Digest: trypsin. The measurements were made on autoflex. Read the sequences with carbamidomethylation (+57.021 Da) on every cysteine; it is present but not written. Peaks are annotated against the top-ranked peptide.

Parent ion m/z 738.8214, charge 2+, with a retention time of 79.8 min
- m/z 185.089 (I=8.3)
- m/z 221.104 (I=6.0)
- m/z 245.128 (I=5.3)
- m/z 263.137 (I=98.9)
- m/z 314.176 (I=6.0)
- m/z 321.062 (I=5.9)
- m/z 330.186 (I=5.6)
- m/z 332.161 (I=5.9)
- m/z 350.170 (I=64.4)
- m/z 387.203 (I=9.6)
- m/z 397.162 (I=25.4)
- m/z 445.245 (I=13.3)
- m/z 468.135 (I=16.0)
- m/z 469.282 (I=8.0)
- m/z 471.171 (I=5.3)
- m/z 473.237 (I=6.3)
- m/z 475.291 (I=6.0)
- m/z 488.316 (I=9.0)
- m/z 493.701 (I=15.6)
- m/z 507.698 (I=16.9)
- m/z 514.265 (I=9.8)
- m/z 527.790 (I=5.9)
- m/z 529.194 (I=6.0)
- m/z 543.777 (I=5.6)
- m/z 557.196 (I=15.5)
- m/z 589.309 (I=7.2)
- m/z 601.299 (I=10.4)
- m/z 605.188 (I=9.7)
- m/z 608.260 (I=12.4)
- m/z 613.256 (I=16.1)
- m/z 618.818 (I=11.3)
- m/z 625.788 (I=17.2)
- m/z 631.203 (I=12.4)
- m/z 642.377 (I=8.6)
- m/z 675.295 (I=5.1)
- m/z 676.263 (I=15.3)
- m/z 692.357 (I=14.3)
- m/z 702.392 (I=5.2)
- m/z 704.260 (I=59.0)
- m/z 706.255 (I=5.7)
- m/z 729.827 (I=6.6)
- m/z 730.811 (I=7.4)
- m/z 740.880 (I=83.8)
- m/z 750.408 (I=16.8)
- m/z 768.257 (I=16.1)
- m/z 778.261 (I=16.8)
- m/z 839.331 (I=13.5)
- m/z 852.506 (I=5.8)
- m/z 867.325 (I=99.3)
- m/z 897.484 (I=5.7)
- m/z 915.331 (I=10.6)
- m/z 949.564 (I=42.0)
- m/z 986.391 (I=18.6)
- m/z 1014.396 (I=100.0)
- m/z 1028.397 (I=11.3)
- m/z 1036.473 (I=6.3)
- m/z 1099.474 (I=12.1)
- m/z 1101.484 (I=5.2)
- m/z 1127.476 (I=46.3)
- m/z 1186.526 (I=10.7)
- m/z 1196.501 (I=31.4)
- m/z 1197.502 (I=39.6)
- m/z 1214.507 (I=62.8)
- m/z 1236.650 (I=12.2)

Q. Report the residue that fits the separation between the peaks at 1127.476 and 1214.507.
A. gap=87.031; residue=serine (S); residue mass=87.032

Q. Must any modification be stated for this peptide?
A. No, none.

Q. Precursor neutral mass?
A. 1475.628 Da, where the mass equals 2 times (m/z − 1.00728).

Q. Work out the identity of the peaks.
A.
- 263.137: y2
- 350.170: y3
- 397.162: b3
- 557.196: b4
- 704.260: b5
- 867.325: b6
- 1014.396: b7
- 507.698: b7^2
- 1127.476: b8
- 1214.507: b9
- 245.128: y2-H2O
- 332.161: y3-H2O
- 445.245: y4-H2O
- 1196.501: b9-H2O
- 676.263: a5
- 839.331: a6
- 986.391: a7
- 1099.474: a8
- 729.827: precursor-H2O^2
- 468.135: internal CCF
- 471.171: internal CFY
- 1197.502: b9-H2O iso1

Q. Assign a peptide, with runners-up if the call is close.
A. VHCCFYFISPF
Estimated confidence: 0.99

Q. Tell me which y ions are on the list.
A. y2 and y3.